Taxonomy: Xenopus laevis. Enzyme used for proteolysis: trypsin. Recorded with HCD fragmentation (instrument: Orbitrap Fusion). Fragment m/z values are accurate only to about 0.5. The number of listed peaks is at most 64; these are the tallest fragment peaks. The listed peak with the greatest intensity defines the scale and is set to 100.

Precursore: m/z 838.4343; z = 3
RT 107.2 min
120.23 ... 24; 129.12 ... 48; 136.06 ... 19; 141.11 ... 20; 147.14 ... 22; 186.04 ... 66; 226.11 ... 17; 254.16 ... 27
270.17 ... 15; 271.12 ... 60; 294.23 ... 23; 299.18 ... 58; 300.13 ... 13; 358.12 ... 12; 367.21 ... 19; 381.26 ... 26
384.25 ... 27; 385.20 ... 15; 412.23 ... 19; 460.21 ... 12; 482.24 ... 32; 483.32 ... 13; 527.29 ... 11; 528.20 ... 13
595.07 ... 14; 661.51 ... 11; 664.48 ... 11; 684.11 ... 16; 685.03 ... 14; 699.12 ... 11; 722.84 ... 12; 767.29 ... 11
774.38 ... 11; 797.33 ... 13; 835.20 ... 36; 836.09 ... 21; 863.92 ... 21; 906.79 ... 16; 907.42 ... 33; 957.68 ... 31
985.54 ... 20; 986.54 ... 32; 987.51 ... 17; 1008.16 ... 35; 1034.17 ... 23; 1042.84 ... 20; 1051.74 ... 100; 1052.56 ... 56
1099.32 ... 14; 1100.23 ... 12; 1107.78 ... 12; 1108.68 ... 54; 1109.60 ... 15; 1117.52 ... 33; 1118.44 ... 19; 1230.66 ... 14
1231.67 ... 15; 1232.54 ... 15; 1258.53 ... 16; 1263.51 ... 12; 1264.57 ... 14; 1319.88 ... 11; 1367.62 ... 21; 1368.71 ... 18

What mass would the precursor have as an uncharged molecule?
Result 2512.281 Da; calc: (m/z − 1.00728) × 3.

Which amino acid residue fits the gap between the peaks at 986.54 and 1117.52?
That is a gap of 130.98, so it matches methionine (M) (residue mass 131.04).

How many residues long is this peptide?
The peptide is 24 residues long.

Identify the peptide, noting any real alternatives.
GGALLSTTSGPGFHLMFPFITSFK [almost certain]

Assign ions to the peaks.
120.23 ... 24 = immonium F; 129.12 ... 48 = y1-H2O; 136.06 ... 19 = ?; 141.11 ... 20 = ?; 147.14 ... 22 = y1; 186.04 ... 66 = b3; 226.11 ... 17 = ?; 254.16 ... 27 = ?
270.17 ... 15 = ?; 271.12 ... 60 = ?; 294.23 ... 23 = y2; 299.18 ... 58 = b4; 300.13 ... 13 = ?; 358.12 ... 12 = ?; 367.21 ... 19 = ?; 381.26 ... 26 = y3
384.25 ... 27 = a5; 385.20 ... 15 = ?; 412.23 ... 19 = b5; 460.21 ... 12 = ?; 482.24 ... 32 = y4; 483.32 ... 13 = y4 13C; 527.29 ... 11 = ?; 528.20 ... 13 = ?
595.07 ... 14 = ?; 661.51 ... 11 = ?; 664.48 ... 11 = ?; 684.11 ... 16 = ?; 685.03 ... 14 = ?; 699.12 ... 11 = b15^2; 722.84 ... 12 = ?; 767.29 ... 11 = ?
774.38 ... 11 = ?; 797.33 ... 13 = ?; 835.20 ... 36 = y14^2; 836.09 ... 21 = ?; 863.92 ... 21 = y15^2; 906.79 ... 16 = ?; 907.42 ... 33 = y16^2; 957.68 ... 31 = y17^2
985.54 ... 20 = ?; 986.54 ... 32 = y8; 987.51 ... 17 = y8 13C; 1008.16 ... 35 = y18^2; 1034.17 ... 23 = ?; 1042.84 ... 20 = ?; 1051.74 ... 100 = y19^2; 1052.56 ... 56 = ?
1099.32 ... 14 = ?; 1100.23 ... 12 = ?; 1107.78 ... 12 = ?; 1108.68 ... 54 = ?; 1109.60 ... 15 = ?; 1117.52 ... 33 = y9; 1118.44 ... 19 = y9 13C; 1230.66 ... 14 = y10
1231.67 ... 15 = ?; 1232.54 ... 15 = ?; 1258.53 ... 16 = ?; 1263.51 ... 12 = ?; 1264.57 ... 14 = ?; 1319.88 ... 11 = ?; 1367.62 ... 21 = y11; 1368.71 ... 18 = y11 13C